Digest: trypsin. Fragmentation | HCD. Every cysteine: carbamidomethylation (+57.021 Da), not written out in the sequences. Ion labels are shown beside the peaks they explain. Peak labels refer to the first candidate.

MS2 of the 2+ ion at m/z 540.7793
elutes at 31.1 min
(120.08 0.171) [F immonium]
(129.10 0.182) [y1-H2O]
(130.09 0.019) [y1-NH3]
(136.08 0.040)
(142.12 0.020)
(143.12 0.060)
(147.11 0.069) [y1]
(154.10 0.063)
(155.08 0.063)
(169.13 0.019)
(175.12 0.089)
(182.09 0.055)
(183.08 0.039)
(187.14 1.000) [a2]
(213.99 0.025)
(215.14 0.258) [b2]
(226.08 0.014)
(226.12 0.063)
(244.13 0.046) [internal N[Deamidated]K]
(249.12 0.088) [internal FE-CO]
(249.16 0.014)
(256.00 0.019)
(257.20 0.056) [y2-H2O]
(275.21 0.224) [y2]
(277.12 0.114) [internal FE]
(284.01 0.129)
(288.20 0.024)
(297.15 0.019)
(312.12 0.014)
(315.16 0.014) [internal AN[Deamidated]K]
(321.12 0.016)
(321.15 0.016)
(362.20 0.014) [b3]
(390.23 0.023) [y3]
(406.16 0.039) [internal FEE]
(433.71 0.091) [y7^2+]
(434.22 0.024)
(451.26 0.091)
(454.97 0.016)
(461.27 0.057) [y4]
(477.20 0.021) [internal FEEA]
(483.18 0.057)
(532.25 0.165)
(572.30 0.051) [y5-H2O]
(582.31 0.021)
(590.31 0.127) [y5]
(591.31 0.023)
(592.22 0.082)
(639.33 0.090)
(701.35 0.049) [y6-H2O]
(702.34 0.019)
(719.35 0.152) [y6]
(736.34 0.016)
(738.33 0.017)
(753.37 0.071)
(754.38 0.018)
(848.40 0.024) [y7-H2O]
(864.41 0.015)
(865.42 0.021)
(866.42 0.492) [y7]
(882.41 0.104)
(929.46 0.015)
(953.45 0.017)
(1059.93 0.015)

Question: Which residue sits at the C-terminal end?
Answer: Lysine, symbol K.

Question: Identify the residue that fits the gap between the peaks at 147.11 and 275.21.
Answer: Between the peaks lies a gap of 128.10, matching lysine (K), for which the residue mass is 128.09.

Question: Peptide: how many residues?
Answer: Residues: 9.

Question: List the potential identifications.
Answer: TLFEEAN[Deamidated]KK (0.99)

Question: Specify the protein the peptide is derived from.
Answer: Testis-expressed protein 9 (TEX9, Q8N6V9), residues 255 to 263.

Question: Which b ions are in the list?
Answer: b2 and b3.

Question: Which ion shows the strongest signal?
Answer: Peak at m/z 187.14, assigned a2: the first 2 residues (TL), charge 1+, minus CO.